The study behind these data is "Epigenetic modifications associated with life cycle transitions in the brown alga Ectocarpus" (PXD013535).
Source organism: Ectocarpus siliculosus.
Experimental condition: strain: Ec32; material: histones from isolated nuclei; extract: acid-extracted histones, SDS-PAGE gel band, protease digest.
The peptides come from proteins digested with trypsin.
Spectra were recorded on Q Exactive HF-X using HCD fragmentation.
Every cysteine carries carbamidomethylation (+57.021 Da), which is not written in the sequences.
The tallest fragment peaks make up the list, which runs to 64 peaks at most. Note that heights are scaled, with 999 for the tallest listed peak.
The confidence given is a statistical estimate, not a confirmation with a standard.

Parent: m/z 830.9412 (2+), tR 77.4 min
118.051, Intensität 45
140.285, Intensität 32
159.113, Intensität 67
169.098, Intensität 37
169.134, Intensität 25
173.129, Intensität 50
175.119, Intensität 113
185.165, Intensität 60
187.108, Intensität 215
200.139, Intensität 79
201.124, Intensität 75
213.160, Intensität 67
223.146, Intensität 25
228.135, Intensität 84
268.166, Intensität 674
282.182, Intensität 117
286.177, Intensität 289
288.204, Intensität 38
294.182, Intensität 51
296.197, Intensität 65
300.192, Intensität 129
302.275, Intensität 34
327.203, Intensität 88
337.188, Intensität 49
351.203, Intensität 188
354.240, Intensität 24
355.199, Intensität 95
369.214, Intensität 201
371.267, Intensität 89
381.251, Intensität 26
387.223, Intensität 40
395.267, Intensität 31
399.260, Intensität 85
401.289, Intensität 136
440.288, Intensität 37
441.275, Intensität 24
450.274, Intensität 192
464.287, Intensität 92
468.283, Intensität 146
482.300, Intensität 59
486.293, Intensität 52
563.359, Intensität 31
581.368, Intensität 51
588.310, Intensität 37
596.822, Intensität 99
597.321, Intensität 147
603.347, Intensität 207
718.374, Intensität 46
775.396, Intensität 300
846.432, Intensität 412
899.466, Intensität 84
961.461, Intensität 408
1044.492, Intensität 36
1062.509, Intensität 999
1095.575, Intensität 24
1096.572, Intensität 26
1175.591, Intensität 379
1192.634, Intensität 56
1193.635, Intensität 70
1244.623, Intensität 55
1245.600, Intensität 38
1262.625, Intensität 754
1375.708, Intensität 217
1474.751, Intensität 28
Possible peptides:
- VSVLSITDAGDSDILR [99%]
PTMs: none
Chemical formula: C70H121N19O27
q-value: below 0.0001
Taxon: Ectocarpus siliculosus
Order not shown by the fragments: V1-S2, S12-D13
Explained peaks:
y10 1062.51
y12 1262.63
b3-H2O 268.17
y8 846.43
y9 961.46
y11 1175.59
y7 775.40
b3 286.18
y13 1375.71
b2 187.11
y5 603.35
b5-H2O 468.28
y3 401.29
internal-SVL 300.19
internal-SVL-H2O 282.18
y1 175.12
a4 371.27
b4 399.26
internal-LS 201.12
internal-VL 213.16
a2 159.11
internal-VL-CO 185.17
y12-H2O 1244.62
b5 486.29
b6-H2O 581.37
internal-LS-CO 173.13
y6 718.37
internal-SVLS 387.22
y2 288.20
y12-NH3 1245.60
b2-H2O 169.10
y10-H2O 1044.49
b4-H2O 381.25
Apparently also in the isolation window: NIVIATGSEVTPLPPVPVDNAQQK, charge 3, m/z 829.79; its peaks: b2 228.14, b3 327.20, b4 440.29, y5 588.31, y8 899.47, y10 1095.58, y11 1192.63